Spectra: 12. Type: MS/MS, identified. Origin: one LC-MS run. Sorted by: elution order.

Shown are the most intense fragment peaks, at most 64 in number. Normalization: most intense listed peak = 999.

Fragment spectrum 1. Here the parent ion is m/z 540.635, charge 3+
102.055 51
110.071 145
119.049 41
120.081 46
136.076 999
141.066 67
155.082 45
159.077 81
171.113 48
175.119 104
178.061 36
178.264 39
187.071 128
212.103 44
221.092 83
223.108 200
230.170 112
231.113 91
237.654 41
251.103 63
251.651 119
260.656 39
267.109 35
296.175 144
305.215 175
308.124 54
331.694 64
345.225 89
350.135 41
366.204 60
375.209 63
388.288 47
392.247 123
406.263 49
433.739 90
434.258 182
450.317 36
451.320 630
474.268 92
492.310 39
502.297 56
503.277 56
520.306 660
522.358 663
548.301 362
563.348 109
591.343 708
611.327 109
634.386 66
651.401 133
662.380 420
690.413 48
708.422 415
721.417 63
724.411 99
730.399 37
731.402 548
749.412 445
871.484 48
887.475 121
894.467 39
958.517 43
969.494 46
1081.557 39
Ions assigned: imm Y 136.076; b3 591.343; y2 522.358; b2 520.306; y1 451.320; b5-H2O 731.402; b5 749.412; b4 662.380; y4 708.422; int. SY-CO 223.108; whole tag 305.215; y3 651.401; int. GE 187.071; b1 392.247; a3 563.348; int. YG 221.092; int. AS 159.077; int. AS-H2O 141.066; a4 634.386; a5 721.417; int. SY 251.103; b2-NH3 503.277; b2-H2O 502.297; int. SYG 308.124; imm E 102.055; y5 871.484; y4-H2O 690.413; b7 969.494; y6 958.517; int. YGE 350.135; a2 492.310; b6-H2O 894.467
Best hit: [TMTpro]-SQAASYGEAK[TMTpro]
Confidence: 0.99
Lower-ranked matches: none close
Calculated mass: 1618.8812 Da; Matched intensity: 73%

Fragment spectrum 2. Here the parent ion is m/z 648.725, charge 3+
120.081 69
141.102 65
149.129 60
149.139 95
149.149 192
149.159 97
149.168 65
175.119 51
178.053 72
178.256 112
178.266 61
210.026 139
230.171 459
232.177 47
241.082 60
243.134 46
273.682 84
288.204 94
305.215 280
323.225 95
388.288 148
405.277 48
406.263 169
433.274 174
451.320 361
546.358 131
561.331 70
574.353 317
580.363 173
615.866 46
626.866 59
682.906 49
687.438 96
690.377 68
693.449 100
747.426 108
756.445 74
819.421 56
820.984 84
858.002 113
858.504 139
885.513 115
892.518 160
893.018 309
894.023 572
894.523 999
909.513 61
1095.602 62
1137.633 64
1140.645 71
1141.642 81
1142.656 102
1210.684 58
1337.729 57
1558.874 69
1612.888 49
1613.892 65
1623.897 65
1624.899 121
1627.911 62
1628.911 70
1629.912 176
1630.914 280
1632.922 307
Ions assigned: y1 451.320; whole tag 305.215; b1 433.274; y2 580.363; b7²⁺ 747.426; y3 693.449; y7²⁺ 756.445; b2 561.331; b3 690.377; b4 819.421; b6²⁺ 682.906; a1 405.277
Best hit: [TMTpro]-QQEEK[TMTpro]IEK[TMTpro]
Confidence: 0.90
Lower-ranked matches: none close
Calculated mass: 1943.1509 Da; Matched intensity: 18%

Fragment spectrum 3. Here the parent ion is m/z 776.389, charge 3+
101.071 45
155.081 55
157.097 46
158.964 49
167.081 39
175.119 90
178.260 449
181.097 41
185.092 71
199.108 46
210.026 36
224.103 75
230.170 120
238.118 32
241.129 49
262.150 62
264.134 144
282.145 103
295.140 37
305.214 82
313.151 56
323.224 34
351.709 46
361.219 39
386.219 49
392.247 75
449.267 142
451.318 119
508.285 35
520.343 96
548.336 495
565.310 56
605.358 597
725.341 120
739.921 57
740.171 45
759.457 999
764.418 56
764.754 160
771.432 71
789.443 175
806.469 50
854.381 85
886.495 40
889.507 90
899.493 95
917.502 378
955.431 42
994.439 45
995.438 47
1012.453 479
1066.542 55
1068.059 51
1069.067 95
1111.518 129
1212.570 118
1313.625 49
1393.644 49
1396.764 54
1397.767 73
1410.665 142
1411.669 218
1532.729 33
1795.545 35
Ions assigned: b4 605.358; b3 548.336; y9 1012.453; b7 917.502; y13+i 1411.669; b6 789.443; y13 1410.665; b2 449.267; y10 1111.518; y6 725.341; y11 1212.570; a3 520.343; b7-H2O 899.493; a7 889.507; y1 175.119; y7 854.381; whole tag 305.214; b1 392.247; int. PS 185.092; b6-H2O 771.432; y2 262.150; y5 565.310; int. PSQ 313.151; int. GP 155.081; y12 1313.625; y13-NH3 1393.644; y9-H2O+i 995.438; int. PT 199.108; int. GV 157.097; y9-H2O 994.439; imm Q 101.071; y8 955.431; int. PT-H2O 181.097; int. PS-H2O 167.081; y3 361.219; int. PSQ-H2O 295.140; y4 508.285
Best hit: [TMTpro]-SGVGPSQPTTVGTEC[Carbamidomethyl]GFVSR
Confidence: 0.90
Lower-ranked matches: none close
Calculated mass: 2326.1548 Da; Matched intensity: 59%

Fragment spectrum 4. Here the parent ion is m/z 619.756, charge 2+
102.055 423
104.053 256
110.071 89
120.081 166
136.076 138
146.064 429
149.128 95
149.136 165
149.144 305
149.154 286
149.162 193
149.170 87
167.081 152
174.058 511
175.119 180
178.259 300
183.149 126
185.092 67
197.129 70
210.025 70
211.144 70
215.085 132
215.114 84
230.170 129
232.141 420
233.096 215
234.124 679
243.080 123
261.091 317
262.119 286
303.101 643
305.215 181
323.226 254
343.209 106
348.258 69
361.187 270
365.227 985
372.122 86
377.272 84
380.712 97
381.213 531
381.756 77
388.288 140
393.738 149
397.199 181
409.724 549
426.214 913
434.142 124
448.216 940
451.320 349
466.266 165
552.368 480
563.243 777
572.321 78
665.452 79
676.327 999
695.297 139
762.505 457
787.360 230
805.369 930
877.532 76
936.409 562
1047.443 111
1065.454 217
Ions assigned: y6 676.327; y4 448.216; y7 805.369; y5 563.243; b2 303.101; y8 936.409; b1 174.058; a1 146.064; imm E 102.055; y2 232.141; int. EM 261.091; y3 361.187; imm M 104.053; y7-H2O 787.360; y9 1065.454; int. EM-CO 233.096; y1 175.119; b3 434.142; int. EM-H2O 243.080; y9-H2O 1047.443; y2-NH3 215.114
Best hit: [Acetyl]-MEMELDSEGR
Confidence: 0.99
Lower-ranked matches: none close
Calculated mass: 1237.4955 Da; Matched intensity: 47%

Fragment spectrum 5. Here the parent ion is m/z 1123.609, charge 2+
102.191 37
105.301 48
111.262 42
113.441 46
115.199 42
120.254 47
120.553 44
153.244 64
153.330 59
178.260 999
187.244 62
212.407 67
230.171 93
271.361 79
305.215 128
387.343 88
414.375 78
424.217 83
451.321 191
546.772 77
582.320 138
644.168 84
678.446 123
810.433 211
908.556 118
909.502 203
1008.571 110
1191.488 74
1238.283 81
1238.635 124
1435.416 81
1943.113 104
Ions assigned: b5 810.433; b6 909.502; y1 451.321; b3 582.320; whole tag 305.215; y8 1238.635; y3 678.446; b7 1008.571
Best hit: [TMTpro]-GGYVEVVNMDAEVQK[TMTpro]
Confidence: 0.90
Lower-ranked matches: none close
Calculated mass: 2245.1910 Da; Matched intensity: 32%

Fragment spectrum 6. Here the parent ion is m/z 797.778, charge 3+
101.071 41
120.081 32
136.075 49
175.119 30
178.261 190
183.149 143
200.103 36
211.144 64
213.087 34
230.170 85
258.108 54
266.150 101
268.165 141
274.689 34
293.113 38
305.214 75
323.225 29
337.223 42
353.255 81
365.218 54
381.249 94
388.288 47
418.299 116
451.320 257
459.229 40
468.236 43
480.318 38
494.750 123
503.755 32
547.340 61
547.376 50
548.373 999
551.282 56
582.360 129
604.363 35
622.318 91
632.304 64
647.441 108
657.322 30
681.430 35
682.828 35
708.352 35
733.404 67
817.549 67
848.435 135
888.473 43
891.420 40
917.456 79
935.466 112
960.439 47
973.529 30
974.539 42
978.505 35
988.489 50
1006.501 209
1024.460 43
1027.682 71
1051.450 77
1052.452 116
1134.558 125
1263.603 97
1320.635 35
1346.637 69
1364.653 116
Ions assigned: y2 548.373; y1 451.320; b7 1006.501; int. PI-CO 183.149; int. PIG 268.165; b5 848.435; b8 1134.558; b10 1364.653; b1 418.299; b6 935.466; y3 647.441; b9 1263.603; int. PIGL 381.249; b6-H2O 917.456; whole tag 305.214; y7 1027.682; b10-H2O 1346.637; y5 817.549; b4 733.404; int. PI 211.144; b2 547.340; int. QE 258.108; b7-H2O 988.489; imm Q 101.071; int. PIGLV 480.318; int. AQ 200.103; b3 604.363; a7 978.505; y2²⁺ 274.689
Best hit: [TMTpro]-LEGEDSAQETPIGLVPK[TMTpro]
Confidence: 0.99
Lower-ranked matches: none close
Calculated mass: 2390.3190 Da; Matched intensity: 63%
Probable second peptide in the scan: [TMTpro]-MDAPDGC[Carbamidomethyl]PPAVYEVMK[TMTpro] [z=3] - b2 551.282; y2 582.360; b3 622.318; y3 681.430; b6 891.420; y5 973.529; b7 1051.450

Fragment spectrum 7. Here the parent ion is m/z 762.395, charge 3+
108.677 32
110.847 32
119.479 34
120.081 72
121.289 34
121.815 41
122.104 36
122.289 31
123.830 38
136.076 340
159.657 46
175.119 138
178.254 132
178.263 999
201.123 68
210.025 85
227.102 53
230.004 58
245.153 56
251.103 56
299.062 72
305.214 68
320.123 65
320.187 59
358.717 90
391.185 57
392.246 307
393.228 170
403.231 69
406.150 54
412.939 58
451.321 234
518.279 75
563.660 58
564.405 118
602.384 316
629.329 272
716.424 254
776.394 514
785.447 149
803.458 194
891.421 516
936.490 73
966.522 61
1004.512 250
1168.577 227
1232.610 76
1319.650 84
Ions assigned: y7 891.421; y6 776.394; imm Y 136.076; b3 602.384; b1 392.246; y5 629.329; b4 716.424; y8 1004.512; b8 1168.577; b5 803.458; b5-H2O 785.447; y1 175.119; y11 1319.650; y10 1232.610; imm F 120.081; y3 403.231; whole tag 305.214; b6 966.522; int. SY 251.103; int. PE 227.102
Best hit: [TMTpro]-SPLNSYSDLIDFPEVER
Confidence: 0.99
Lower-ranked matches: none close
Calculated mass: 2284.1548 Da; Matched intensity: 58%

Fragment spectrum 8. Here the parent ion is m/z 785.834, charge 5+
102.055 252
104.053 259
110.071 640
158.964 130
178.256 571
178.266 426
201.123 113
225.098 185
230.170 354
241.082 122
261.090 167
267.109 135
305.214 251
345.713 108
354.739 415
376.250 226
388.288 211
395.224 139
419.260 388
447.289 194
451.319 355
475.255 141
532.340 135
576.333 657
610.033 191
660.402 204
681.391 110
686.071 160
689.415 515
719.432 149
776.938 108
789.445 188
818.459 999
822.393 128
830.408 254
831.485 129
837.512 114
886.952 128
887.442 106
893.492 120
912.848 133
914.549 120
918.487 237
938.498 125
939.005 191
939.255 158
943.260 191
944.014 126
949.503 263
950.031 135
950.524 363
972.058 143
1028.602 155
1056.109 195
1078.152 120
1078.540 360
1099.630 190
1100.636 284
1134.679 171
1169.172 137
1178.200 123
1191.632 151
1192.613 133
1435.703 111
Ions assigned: b5 818.459; b3 576.333; imm H 110.071; b4 689.415; y3²⁺ 354.739; y4²⁺ 419.260; b7 1078.540; y1 451.319; b6 949.503; imm M 104.053; imm E 102.055; whole tag 305.214; b1 376.250; b2 447.289; b8 1191.632; y15-NH3²⁺ 1169.172; y4 837.512
Best hit: [TMTpro]-AAELEMELNEHSLVIDTLK[TMTpro]EVDETRK[TMTpro]
Confidence: 0.90
Lower-ranked matches: none close
Calculated mass: 3924.1336 Da; Matched intensity: 43%

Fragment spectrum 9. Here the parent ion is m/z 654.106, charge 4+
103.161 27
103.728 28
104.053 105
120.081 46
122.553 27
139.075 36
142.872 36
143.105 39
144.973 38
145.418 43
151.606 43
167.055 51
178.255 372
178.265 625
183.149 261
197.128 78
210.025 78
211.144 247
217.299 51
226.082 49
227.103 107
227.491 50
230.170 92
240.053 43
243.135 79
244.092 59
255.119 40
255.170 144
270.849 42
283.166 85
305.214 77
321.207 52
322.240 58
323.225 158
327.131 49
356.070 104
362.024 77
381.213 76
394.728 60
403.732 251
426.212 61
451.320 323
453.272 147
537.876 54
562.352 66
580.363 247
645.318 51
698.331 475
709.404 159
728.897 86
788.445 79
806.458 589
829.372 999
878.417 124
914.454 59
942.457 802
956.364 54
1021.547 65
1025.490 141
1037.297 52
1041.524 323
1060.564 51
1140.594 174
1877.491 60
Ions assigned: b4 829.372; b5 942.457; y4 806.458; b3 698.331; b6 1041.524; y1 451.320; int. PI-CO 183.149; y4²⁺ 403.732; int. PI 211.144; y2 580.363; b7 1140.594; y3 709.404; int. PIIE 453.272; int. PE 227.103; imm M 104.053; y10-NH3²⁺ 728.897; int. IE 243.135; y4-H2O 788.445; int. VP 197.128; whole tag 305.214; y2-H2O 562.352; y6 1021.547; y4-H2O²⁺ 394.728; int. EN 244.092; int. EN-H2O 226.082
Best hit: [TMTpro]-YDDMLVVPIIENTPEEK[TMTpro]
Confidence: 0.99
Lower-ranked matches: none close
Calculated mass: 2612.3905 Da; Matched intensity: 64%

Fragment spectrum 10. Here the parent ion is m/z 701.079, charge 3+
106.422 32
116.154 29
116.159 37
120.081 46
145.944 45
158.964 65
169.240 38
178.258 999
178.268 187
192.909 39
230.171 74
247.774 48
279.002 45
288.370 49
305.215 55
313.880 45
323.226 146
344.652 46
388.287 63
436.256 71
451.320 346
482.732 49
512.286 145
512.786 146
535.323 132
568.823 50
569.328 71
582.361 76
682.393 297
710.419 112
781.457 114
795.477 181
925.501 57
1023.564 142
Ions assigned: y1 451.320; b3 682.393; b4 795.477; b6 1023.564; b2 535.323; y4 781.457; y3 710.419; y2 582.361; b1 436.256; whole tag 305.215; imm F 120.081
Best hit: [TMTpro]-MVFINNIALAQMK[TMTpro]
Confidence: 0.99
Lower-ranked matches: none close
Calculated mass: 2100.2085 Da; Matched intensity: 39%

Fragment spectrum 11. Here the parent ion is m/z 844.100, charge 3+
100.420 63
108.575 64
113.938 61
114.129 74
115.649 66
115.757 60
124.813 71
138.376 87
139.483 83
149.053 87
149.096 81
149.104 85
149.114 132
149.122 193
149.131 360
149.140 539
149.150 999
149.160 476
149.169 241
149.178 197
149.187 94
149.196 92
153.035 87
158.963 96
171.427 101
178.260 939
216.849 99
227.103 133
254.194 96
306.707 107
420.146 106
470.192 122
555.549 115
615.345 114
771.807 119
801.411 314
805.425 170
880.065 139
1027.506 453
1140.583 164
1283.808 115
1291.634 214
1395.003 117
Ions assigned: b6 1027.506; b4 801.411; y12 1291.634; y7 805.425; b7 1140.583; b2 615.345
Best hit: [TMTpro]-FYEGPELVADSNVVLDTAMR
Confidence: 0.90
Lower-ranked matches: none close
Calculated mass: 2529.2746 Da; Matched intensity: 18%

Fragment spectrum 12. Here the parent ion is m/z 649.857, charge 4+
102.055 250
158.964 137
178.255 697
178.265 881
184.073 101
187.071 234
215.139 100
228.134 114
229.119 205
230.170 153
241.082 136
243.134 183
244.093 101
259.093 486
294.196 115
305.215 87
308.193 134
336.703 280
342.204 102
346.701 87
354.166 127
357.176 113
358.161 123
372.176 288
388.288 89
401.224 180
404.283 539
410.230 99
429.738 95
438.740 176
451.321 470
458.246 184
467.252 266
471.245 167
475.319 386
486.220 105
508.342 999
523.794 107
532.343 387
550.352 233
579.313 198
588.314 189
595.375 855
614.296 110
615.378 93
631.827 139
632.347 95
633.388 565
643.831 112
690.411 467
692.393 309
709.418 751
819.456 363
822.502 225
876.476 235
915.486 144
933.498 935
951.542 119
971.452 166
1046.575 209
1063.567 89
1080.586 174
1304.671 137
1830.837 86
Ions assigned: y2 508.342; b8 933.498; y3 595.375; y4 709.418; b4 633.388; b1 404.283; int. EE 259.093; y1 451.321; b5 690.411; b3 532.343; b2 475.319; b6 819.456; y4-NH3 692.393; int. LEE 372.176; imm E 102.055; b7 876.476; int. GE 187.071; y5 822.502; b9 1046.575; int. VE 229.119; int. LE 243.134; y7 1080.586; int. EELV 471.245; b8-H2O 915.486; b11 1304.671; int. EE-H2O 241.082; int. LEE-H2O 354.166; int. VEE 358.161; y6 951.542; int. LN 228.134; int. ELN 357.176; int. EELN 486.220; int. ELV 342.204; int. GEG 244.093; int. LE-CO 215.139; b4-H2O 615.378; y7-NH3 1063.567; whole tag 305.215; y4-NH3²⁺ 346.701
Best hit: [TMTpro]-VAGTGEGGLEELVEELNSGK[TMTpro]
Confidence: 0.99
Lower-ranked matches: none close
Calculated mass: 2595.3889 Da; Matched intensity: 70%

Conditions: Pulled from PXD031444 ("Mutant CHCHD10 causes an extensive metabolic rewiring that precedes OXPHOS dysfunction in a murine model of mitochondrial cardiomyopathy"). Organism: Mus musculus. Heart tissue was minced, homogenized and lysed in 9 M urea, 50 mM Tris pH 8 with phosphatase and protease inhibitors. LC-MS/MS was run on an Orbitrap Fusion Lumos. The sample: material: heart. Peptides were produced with trypsin as the protease. Measured on Orbitrap Fusion Lumos (HCD).